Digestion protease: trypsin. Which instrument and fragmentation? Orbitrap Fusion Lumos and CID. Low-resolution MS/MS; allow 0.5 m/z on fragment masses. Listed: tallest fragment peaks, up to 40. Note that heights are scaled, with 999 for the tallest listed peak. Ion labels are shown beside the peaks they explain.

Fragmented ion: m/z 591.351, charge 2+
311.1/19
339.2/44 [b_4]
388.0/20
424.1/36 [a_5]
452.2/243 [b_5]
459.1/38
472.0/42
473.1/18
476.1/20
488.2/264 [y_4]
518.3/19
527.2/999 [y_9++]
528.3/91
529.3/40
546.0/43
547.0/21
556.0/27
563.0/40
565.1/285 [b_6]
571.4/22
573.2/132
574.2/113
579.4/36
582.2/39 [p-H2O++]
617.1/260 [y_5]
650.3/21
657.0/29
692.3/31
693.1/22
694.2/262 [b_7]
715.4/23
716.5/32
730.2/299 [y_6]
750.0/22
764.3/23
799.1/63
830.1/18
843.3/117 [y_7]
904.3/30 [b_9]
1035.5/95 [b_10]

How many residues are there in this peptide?
11 residues.

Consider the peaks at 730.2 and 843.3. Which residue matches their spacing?
A difference of 113.1 is observed; it matches leucine or isoleucine (L/I), residue mass 113.1.

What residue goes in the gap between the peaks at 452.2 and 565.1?
Difference 112.9, in line with leucine or isoleucine (L/I) (residue mass 113.1).

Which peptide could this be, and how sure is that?
1) GAPILLEPIMK (0.99)